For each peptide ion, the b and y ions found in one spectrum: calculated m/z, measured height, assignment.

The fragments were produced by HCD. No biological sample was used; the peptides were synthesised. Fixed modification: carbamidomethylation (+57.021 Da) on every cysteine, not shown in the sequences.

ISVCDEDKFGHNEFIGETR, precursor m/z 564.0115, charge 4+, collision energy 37
175.1190	220	y1
201.1234	290	b2
276.1666	909	y2
405.2092	50	y3
462.2307	999	y4
551.7675	100	y9 2+
560.2655	10	y14 3+
575.3148	679	y5
580.2782	100	y10 2+
651.9514	190	y16 3+
653.8124	100	y11 2+
684.9742	20	y17 3+
717.8599	290	y12 2+
722.3832	629	y6
775.3734	180	y13 2+
839.8947	180	y14 2+
851.4258	360	y7
897.4081	310	y15 2+
965.4687	509	y8
977.4234	490	y16 2+
1102.5276	150	y9
1159.5491	390	y10
1306.6174	230	y11
1434.7124	20	y12

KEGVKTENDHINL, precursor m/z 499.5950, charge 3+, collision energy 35
132.1019	406	y1
246.1448	351	y2
258.1448	77	b2
315.1663	22	b3
322.1923	22	b6 2+
359.2289	33	y3
386.7136	11	b7 2+
414.2347	121	b4
496.2878	33	y4
501.2485	88	b9 2+
569.7780	999	b10 2+
626.3200	143	b11 2+
683.3415	66	b12 2+
684.8413	121	y12 2+
854.4003	44	y7
886.4629	22	b8
955.4479	66	y8
1001.4898	88	b9
1138.5487	33	b10

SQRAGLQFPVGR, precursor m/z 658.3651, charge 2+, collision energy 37
175.1190	999	y1
216.0979	160	b2
232.1404	100	y2
371.2037	70	b7 2+
372.1990	100	b3
428.2616	370	y4
444.7379	40	b8 2+
550.8198	70	y10 2+
575.3300	170	y5
613.3416	100	b6
703.3886	170	y6
741.4002	270	b7
816.4727	80	y7
873.4941	350	y8
888.4686	360	b8
944.5312	490	y9
1084.5898	140	b10
1141.6113	110	b11